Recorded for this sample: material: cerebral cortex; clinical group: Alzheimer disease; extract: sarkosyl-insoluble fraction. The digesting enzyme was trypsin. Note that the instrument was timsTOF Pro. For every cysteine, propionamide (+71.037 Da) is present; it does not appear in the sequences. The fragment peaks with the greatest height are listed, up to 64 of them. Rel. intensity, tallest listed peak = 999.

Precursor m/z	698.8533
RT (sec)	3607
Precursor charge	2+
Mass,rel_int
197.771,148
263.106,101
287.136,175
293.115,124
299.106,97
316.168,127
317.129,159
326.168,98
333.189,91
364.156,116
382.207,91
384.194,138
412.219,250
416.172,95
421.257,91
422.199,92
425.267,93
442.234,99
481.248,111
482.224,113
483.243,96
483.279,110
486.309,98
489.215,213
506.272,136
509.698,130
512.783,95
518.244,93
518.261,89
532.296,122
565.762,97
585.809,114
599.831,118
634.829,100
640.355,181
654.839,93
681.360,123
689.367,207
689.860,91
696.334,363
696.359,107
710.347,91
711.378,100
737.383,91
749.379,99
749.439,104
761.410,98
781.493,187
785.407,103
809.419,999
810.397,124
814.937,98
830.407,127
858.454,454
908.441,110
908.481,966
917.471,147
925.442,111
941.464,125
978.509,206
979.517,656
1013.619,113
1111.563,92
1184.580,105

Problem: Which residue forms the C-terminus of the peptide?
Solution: Residue: arginine (R).

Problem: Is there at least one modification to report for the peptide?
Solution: None to report.

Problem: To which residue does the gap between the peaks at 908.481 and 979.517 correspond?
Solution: The separation is 71.036, consistent with alanine (A) at residue mass 71.037.

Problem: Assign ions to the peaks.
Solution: 333.189 = y3 +SAR, 696.334 = y6 +TDF, 809.419 = y7 +I, 908.481 = y8 +V, 979.517 = y9 +A, 287.136 = b3 +ATN, 489.215 = b5 +MA, 317.129 = int NMA

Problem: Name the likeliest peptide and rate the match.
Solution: ATNMAVITDFSAR
Assignment confidence: 99%

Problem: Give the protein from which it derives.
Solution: Vacuolar protein sorting-associated protein 51 homolog (VPS51, Q9UID3), residues 140 to 152.

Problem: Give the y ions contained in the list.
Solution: y3, y6, y7, y8 and y9.